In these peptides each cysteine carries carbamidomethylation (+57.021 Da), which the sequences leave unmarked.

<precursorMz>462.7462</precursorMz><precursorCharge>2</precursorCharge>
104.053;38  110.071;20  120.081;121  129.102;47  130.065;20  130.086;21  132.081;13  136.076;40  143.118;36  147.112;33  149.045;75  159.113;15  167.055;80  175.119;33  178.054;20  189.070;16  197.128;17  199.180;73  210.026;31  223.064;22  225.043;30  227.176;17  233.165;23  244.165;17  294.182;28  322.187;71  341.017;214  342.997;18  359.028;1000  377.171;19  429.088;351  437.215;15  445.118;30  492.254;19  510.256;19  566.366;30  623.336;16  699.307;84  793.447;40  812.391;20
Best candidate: MGLLSEFK
Conf.: 90%
Mods: none
Formula: C42H69N9O12S
Calculated monoisotopic mass: 923.4786 Da
Mass error: -0.9 ppm
Explained intensity: 13%
Bond coverage: 6 of 7
Precursor neutral mass: 923.478 Da
Order not shown by the fragments: S5-E6
Marked peaks: 104.05 -> imm. M, 120.08 -> imm. F, 129.10 -> y(1)-H2O, 130.09 -> y(1)-NH3, 147.11 -> y(1), 189.07 -> b(2), 294.18 -> y(2), 510.26 -> y(4), 623.34 -> y(5), 793.45 -> y(7)

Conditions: Enzymatic digestion was performed using trypsin. These are deconvoluted peaks, so an ion of higher charge, the precursor included, can appear at its 1+ m/z.